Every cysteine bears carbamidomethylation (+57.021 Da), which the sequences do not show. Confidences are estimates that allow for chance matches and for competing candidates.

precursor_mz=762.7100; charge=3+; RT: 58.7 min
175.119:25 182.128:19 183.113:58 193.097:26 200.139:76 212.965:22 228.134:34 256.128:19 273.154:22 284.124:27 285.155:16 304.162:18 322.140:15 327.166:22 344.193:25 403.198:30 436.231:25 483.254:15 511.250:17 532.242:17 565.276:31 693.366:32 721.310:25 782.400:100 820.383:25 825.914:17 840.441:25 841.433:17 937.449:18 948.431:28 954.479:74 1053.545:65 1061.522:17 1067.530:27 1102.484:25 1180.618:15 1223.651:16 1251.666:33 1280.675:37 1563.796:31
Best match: QVGYTSSPGEGGIVNFKEFNR
Assignment confidence: 99%
Calculated mass: 2285.1077 Da | Mass error: +0.2 ppm | Matched intensity: 63% | Species: Dreissena polymorpha | Precursor neutral mass: 2285.108 Da
Annotation:
175.119 25 y1
182.128 19 ?
183.113 58 ?
193.097 26 ?
200.139 76 a2
212.965 22 ?
228.134 34 b2
256.128 19 ?
273.154 22 ?
284.124 27 int. PGE
285.155 16 b3
304.162 18 ?
322.140 15 int. GYT
327.166 22 ?
344.193 25 ?
403.198 30 ?
436.231 25 y3
483.254 15 ?
511.250 17 int. PGEGGI
532.242 17 b5-NH3
565.276 31 y4
693.366 32 y5
721.310 25 ?
782.400 100 y14++
820.383 25 b8
825.914 17 y15++
840.441 25 y6
841.433 17 ?
937.449 18 y7-NH3
948.431 28 ?
954.479 74 y7
1053.545 65 y8
1061.522 17 ?
1067.530 27 ?
1102.484 25 b12-H2O
1180.618 15 ?
1223.651 16 y10
1251.666 33 ?
1280.675 37 y11
1563.796 31 y14

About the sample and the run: The origin of the sample is Dreissena polymorpha. Protease used: trypsin. The peptides were measured on Q Exactive HF.